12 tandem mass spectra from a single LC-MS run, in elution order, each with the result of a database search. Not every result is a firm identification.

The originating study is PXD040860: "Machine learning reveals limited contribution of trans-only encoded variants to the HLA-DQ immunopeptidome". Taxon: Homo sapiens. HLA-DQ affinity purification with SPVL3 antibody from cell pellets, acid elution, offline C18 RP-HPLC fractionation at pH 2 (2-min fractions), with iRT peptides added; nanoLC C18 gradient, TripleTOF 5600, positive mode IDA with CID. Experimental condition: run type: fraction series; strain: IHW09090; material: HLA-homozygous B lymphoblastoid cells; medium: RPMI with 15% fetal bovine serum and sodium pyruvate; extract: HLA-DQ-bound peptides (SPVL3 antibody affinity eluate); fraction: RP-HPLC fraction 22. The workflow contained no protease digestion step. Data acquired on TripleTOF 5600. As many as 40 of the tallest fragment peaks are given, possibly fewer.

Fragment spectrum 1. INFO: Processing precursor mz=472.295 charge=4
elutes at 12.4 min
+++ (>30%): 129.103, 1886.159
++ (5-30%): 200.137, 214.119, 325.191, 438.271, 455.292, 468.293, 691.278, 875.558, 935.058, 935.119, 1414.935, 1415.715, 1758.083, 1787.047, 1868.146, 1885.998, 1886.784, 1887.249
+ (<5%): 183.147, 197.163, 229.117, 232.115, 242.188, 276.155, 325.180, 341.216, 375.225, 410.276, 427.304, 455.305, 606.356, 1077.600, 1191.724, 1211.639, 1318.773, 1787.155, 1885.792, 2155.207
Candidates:
  KVNLLKIKTELCKKEV, 0.90
Modifications: none
Monoisotopic mass: 1885.1434 Da
Share of listed intensity explained: 38%
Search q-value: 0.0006
Protein match: Golgi apparatus protein 1 (GLG1, Q92896)
Protein positions: 1035-1050
Organism: Homo sapiens
Residues whose order the peaks leave open: V2-L4, K6-I7, K8-K13, K14-V16
Assigned peaks: 229.117: y2-H2O, 325.191: b3-NH3, 375.225: y3, 427.304: a4, 438.271: b4-NH3, 455.292: b4, 1077.600: y9, 1318.773: y11, 1758.083: y15, 1886.159: prec

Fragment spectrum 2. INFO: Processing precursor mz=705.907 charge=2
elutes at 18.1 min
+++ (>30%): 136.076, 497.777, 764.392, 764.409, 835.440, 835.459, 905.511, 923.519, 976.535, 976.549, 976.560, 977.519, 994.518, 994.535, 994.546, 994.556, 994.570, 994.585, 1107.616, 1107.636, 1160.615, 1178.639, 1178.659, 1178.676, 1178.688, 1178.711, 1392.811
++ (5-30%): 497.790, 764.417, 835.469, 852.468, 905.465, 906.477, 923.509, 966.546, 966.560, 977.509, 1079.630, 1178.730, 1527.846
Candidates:
  QPLRSAAGAAALALT, 0.90
Modifications: none
Monoisotopic mass: 1409.7991 Da
Share of listed intensity explained: 30%
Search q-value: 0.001
Protein match: Tumor necrosis factor ligand superfamily member 9 (TNFSF9, P41273)
Protein positions: 168-182
Organism: Homo sapiens
Residues whose order the peaks leave open: Q1-A9, L14-T15
Assigned peaks: 497.777: b11^2, 764.409: b8-NH3, 835.440: b9-NH3, 852.468: b9, 905.511: b10-H2O, 906.477: b10-NH3, 923.509: b10, 966.546: a11, 976.535: b11-H2O, 977.519: b11-NH3, 994.546: b11, 1079.630: a12, 1107.636: b12, 1178.659: b13

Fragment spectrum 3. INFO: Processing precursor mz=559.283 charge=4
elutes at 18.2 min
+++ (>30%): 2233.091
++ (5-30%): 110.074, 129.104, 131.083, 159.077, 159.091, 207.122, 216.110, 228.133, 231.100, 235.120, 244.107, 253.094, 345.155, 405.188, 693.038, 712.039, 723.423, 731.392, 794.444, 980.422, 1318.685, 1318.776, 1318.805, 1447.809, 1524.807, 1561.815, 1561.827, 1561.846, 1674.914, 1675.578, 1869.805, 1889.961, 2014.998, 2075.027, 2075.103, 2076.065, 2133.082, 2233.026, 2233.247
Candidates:
  TGWLDHWGQPHSTIKTEAVA, 0.60
Assigned peaks: 110.074: imm(H), 131.083: a2, 159.077: b2, 159.091: imm(W), 345.155: b3, 1524.807: y14, 1889.961: y17, 2076.065: y18, 2133.082: y19

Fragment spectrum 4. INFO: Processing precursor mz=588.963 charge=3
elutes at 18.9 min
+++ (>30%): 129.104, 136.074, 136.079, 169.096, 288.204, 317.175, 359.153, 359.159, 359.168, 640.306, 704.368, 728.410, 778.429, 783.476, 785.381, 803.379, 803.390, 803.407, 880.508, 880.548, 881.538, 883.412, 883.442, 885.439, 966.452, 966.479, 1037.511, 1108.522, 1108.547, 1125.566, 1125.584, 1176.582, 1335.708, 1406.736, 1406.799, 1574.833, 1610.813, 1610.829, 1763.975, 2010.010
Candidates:
  RIEMWSYAAKVAPADG, 0.90
Modifications: none
Monoisotopic mass: 1763.8665 Da
Share of listed intensity explained: 29%
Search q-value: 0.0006
Protein match: Golgi apparatus protein 1 (GLG1, Q92896)
Protein positions: 1115-1130
Organism: Homo sapiens
Residues whose order the peaks leave open: R1-S6, K10-V11, P13-A14, D15-G16
Assigned peaks: 136.074: imm(Y), 359.159: y4, 728.410: y8, 785.381: b6-H2O, 803.390: b6, 966.452: b7, 1037.511: b8, 1108.522: b9, 1335.708: b11, 1406.736: b12, 1574.833: b14

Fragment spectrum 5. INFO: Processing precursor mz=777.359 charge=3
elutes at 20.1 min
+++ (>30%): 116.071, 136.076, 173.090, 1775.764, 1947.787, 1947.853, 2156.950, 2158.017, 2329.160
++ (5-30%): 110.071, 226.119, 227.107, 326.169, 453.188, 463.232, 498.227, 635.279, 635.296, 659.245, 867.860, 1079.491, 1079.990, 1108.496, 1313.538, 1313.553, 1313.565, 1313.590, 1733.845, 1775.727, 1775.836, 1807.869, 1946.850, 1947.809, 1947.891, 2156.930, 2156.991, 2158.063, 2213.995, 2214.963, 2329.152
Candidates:
  GDPEVHPQSEDYWGHVNPIGP, 0.90
Modifications: none
Monoisotopic mass: 2329.0400 Da
Share of listed intensity explained: 44%
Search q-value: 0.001
Protein match: UDP-glucuronic acid decarboxylase 1 (UXS1, Q8NBZ7)
Protein positions: 207-227
Organism: Homo sapiens
Residues whose order the peaks leave open: G1-D2, P3-V5, P7-H15, V16-N17, P18-I19
Assigned peaks: 110.071: imm(H), 116.071: y1, 136.076: imm(Y), 173.090: y2, 326.169: int(PEV), 463.232: int(PEVH), 498.227: b5, 635.279: b6, 867.860: b15^2, 1079.491: b19^2, 1079.990: b19^2 iso1, 1947.809: b17, 2158.017: y19, 2214.963: b20

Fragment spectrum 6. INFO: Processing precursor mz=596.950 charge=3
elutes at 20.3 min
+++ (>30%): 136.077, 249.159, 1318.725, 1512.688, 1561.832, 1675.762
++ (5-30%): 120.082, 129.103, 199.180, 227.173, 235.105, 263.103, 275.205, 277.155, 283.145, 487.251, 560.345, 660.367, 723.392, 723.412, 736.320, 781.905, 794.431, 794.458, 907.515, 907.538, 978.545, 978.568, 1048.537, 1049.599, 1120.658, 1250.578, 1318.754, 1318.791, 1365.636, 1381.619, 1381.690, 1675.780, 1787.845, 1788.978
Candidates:
  IYFDSDAKIEECKDL, 0.90
Modifications: none
Monoisotopic mass: 1787.8288 Da
Share of listed intensity explained: 40%
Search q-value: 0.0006
Protein match: Mucolipin-2 (MCOLN2, Q8IZK6)
Protein positions: 263-277
Organism: Homo sapiens
Residues whose order the peaks leave open: S5-D6, A7-I9, E10-L15
Assigned peaks: 120.082: imm(F), 136.077: imm(Y), 249.159: a2, 277.155: b2, 736.320: y6, 1048.537: y9, 1250.578: y11, 1365.636: y12, 1512.688: y13, 1675.762: y14

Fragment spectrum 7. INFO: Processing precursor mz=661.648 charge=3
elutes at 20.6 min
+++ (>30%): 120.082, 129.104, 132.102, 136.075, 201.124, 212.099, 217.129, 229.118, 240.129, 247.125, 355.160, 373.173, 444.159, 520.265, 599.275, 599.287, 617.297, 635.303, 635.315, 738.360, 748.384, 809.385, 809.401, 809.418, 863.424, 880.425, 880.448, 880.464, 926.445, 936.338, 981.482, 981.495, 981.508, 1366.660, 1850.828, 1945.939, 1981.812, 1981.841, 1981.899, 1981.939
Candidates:
  EKDPFPNSSTAAKSFEDL, 0.90
Modifications: none
Monoisotopic mass: 1981.9269 Da
Share of listed intensity explained: 37%
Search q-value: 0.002
Protein match: Disintegrin and metalloproteinase domain-containing protein 17 (ADAM17, P78536)
Protein positions: 778-795
Organism: Homo sapiens
Residues whose order the peaks leave open: E1-D3, P4-F5, N7-S9, K13-E16
Assigned peaks: 120.082: imm(F), 132.102: y1, 229.118: y2-H2O, 247.125: y2, 355.160: b3-H2O, 373.173: b3, 599.287: b5-H2O, 617.297: b5, 635.303: y12^2, 738.360: y6, 809.401: y7, 863.424: y8-NH3, 880.448: y8, 981.495: y9, 1366.660: y13

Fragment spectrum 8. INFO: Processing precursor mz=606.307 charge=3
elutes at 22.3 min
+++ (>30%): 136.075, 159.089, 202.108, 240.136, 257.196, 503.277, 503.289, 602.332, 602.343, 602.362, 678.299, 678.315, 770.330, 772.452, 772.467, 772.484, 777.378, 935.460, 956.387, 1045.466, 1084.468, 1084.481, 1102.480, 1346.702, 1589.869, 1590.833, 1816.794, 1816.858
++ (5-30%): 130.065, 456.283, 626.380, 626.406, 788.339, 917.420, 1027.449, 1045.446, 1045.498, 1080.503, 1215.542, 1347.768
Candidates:
  EDMQRQWAGLVEKVQ, 0.90
Modifications: none
Monoisotopic mass: 1815.8938 Da
Share of listed intensity explained: 33%
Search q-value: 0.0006
Protein match: Apolipoprotein E (APOE, P02649)
Protein positions: 288-302
Organism: Homo sapiens
Residues whose order the peaks leave open: E1-Q6, W7-A8, E12-Q15
Assigned peaks: 159.089: imm(W), 503.277: y4, 602.343: y5, 770.330: b6-H2O, 772.452: y7, 777.378: b13-H2O^2, 788.339: b6, 956.387: b7-H2O, 1027.449: b8-H2O, 1045.446: b8, 1084.468: b9-H2O, 1102.480: b9, 1215.542: b10

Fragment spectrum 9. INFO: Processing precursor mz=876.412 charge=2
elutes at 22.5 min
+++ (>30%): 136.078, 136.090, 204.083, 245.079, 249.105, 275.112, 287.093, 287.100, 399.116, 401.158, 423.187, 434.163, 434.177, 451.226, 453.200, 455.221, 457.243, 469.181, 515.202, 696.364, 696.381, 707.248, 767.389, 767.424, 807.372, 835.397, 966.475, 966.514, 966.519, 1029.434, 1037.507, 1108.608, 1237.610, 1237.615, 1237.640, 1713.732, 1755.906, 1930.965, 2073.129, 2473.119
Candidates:
  GNDEVEAAAQAAGIHDAI, 0.90
Modifications: none
Monoisotopic mass: 1750.8122 Da
Share of listed intensity explained: 21%
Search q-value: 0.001
Protein match: ATP-binding cassette sub-family B member 6 (ABCB6, Q9NP58)
Protein positions: 692-709
Organism: Homo sapiens
Residues whose order the peaks leave open: G1-D3, E4-V5, E6-A8, A9-A11, A12-I14, H15-I18
Assigned peaks: 287.100: b3, 399.116: b4-NH3, 455.221: y4, 515.202: b5, 696.364: y7, 966.514: y10, 1237.615: y13

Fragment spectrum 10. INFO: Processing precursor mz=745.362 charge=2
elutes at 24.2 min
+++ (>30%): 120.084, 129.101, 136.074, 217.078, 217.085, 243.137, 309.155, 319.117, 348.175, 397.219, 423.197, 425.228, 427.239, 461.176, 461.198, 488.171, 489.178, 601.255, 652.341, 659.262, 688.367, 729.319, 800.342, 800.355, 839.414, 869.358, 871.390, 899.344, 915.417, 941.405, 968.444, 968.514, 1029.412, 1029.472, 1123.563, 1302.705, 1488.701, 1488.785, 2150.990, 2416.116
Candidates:
  LENDEQAASAISEL, 0.90
Modifications: none
Monoisotopic mass: 1488.6944 Da
Share of listed intensity explained: 21%
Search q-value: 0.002
Protein match: Ragulator complex protein LAMTOR4 (LAMTOR4, Q0VGL1)
Protein positions: 33-46
Organism: Homo sapiens
Residues whose order the peaks leave open: L1-E2, N3-E5, S9-A10, S12-L14
Assigned peaks: 243.137: b2, 348.175: y3, 601.255: b5, 729.319: b6, 800.342: b7, 871.390: b8, 941.405: b9-NH3, 1029.472: b10

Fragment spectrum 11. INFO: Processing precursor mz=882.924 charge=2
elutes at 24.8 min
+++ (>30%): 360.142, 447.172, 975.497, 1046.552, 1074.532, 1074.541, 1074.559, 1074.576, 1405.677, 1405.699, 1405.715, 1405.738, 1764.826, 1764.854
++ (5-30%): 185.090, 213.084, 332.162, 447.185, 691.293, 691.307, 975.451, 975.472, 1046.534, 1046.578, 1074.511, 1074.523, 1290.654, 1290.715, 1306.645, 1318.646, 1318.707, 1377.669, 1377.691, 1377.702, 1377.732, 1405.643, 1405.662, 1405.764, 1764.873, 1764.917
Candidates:
  VPLGEMRGYAPFSPDE, 0.60
Assigned peaks: 332.162: int(YAP), 360.142: y3, 447.172: y4, 447.185: int(FSPD), 691.293: y6, 1046.552: a10, 1074.541: b10, 1318.646: b12, 1377.702: a13, 1405.699: b13, 1764.826: prec

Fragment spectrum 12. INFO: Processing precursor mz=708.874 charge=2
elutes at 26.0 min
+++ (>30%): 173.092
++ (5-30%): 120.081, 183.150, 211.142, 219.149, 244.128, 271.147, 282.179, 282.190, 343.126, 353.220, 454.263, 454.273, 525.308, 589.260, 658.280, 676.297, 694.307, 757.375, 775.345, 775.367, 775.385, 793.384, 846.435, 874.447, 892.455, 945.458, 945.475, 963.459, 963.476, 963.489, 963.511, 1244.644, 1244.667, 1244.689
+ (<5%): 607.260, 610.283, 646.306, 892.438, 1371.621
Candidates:
  VFSDSASVVAPLAPG, 0.90
Modifications: none
Monoisotopic mass: 1415.7296 Da
Share of listed intensity explained: 69%
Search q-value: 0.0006
Protein match: AP-2 complex subunit alpha-2 (AP2A2, O94973)
Protein positions: 687-701
Organism: Homo sapiens
Residues whose order the peaks leave open: V1-S7, P11-L12, P14-G15
Assigned peaks: 120.081: imm(F), 173.092: y2, 183.150: int(PL-CO), 211.142: int(PL), 219.149: a2, 244.128: y3, 282.179: int(APL), 353.220: int(APLA), 454.263: y5, 525.308: y6, 589.260: b6-H2O, 676.297: b7-H2O, 694.307: b7, 775.367: b8-H2O, 793.384: b8, 874.447: b9-H2O, 892.438: b9, 945.475: b10-H2O, 963.476: b10, 1244.644: b13